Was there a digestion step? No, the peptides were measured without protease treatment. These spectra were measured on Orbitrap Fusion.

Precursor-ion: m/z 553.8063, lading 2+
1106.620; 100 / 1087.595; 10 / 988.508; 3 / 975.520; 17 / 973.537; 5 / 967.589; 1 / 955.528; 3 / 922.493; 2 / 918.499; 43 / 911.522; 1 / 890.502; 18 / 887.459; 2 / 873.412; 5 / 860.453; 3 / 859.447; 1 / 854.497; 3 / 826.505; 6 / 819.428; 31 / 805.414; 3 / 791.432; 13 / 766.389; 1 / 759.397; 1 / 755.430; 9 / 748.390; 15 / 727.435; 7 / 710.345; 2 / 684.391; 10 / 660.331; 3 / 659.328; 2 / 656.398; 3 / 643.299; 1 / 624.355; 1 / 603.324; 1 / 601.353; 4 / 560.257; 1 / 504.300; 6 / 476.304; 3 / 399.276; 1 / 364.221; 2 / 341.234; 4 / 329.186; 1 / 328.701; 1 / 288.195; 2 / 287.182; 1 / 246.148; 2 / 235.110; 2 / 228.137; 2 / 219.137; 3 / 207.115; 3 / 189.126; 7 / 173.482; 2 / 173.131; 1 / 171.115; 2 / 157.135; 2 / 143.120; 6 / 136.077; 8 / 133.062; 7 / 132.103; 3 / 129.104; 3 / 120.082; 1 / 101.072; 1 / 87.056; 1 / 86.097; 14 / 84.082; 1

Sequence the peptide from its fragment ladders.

Precursor m/z = 553.8063, charge = 2+, neutral mass = 1105.598 Da.

The y ions, taken from the C-terminus, build up from water plus a proton (19.018):
y1 132.103: +113.085 = L/I
y2 189.126: +57.023 = G
y3 288.195: +99.069 = V
y ion 603.324: +315.129 = perhaps E + W (order unknown)
y ion 766.389: +163.065 = Y
y ion 922.493: +156.104 = R
Step from the final y ion to the whole peptide (MH+): 184.11 = perhaps A + L/I (order unknown)

b ladder as read from the N-terminus, with a proton (1.007) as the base:
b ion 341.234: +340.227 = an unresolved gap
b ion 504.300: +163.066 = Y
b ion 601.353: +97.053 = P
b ion 748.390: +147.037 = M(+15.99)
b ion 819.428: +71.038 = A
b ion 918.499: +99.071 = V
b ion 975.520: +57.021 = G
How far from the last b ion to MH+ minus water? 113.07 = L/I

The steps fix {184.11}RYPM[+15.9949]AVGL, where a mass stands for residues that they leave open. I and L are not distinguished.

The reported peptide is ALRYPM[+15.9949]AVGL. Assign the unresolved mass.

184.11 = AL (calculated 184.121)
Whole peptide: calculated 1105.595 Da, measured 1105.598.

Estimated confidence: very high, 99%
Marked peaks: {"86.097": "Imm-L/I", "132.103": "y1", "136.077": "Imm-Y", "157.135": "a2", "171.115": "y2-H2O", "189.126": "y2", "228.137": "internal AVG", "288.195": "y3", "341.234": "b3", "476.304": "a4", "504.300": "b4", "601.353": "b5", "603.324": "y6", "684.391": "b6-CH4SO", "748.390": "b6", "755.430": "b7-CH4SO", "766.389": "y7", "791.432": "a7", "819.428": "b7", "854.497": "b8-CH4SO", "890.502": "a8", "911.522": "b9-CH4SO", "918.499": "b8", "922.493": "y8", "975.520": "b9", "1106.620": "prec"}